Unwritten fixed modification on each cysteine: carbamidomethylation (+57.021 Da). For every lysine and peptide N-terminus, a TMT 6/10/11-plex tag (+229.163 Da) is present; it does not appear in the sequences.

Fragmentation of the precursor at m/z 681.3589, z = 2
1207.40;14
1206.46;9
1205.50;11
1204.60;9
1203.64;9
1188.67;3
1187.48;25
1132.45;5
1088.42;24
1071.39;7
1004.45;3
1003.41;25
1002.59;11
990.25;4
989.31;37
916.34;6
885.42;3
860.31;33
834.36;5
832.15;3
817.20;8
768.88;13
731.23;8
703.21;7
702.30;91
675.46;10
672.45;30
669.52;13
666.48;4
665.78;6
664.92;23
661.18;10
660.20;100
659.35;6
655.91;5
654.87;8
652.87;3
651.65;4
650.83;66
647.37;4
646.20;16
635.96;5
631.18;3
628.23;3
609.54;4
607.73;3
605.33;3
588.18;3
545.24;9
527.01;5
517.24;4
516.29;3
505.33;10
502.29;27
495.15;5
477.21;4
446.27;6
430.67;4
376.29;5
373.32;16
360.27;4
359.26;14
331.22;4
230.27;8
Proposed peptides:
1) ESVDAEEVVR, almost certain, 99%
Modified residues: only the fixed ones
Elemental formula: C54[13C]4H97N14[15N]O22
Calculated mass: 1360.7037 Da
Matched intensity: 60%
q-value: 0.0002
Protein match: Protocadherin 17 (Pcdh17, Q5HZI5)
Order not shown by the fragments: none
Interpreted peaks:
mz,ion
331.22,a1
359.26,b1
360.27,b1 iso1
373.32,y3
446.27,b2
502.29,y4 or y9^2
517.24,a3
545.24,b3
631.18,y5
660.20,b4
661.18,b4 iso1
672.45,precursor-18^2
702.30,y6
703.21,y6 iso1
731.23,b5
817.20,y7
860.31,b6
916.34,y8
989.31,b7
990.25,b7 iso1
1003.41,y9
1004.45,y9 iso1
1088.42,b8
1187.48,b9
1188.67,b9 iso1

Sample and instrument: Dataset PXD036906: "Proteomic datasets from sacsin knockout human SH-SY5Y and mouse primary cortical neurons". The biological material was derived from Mus musculus. Proteins were subjected to digestion with trypsin. The fragmentation method was CID. Fragment masses are of low resolution, good to about 0.5 m/z.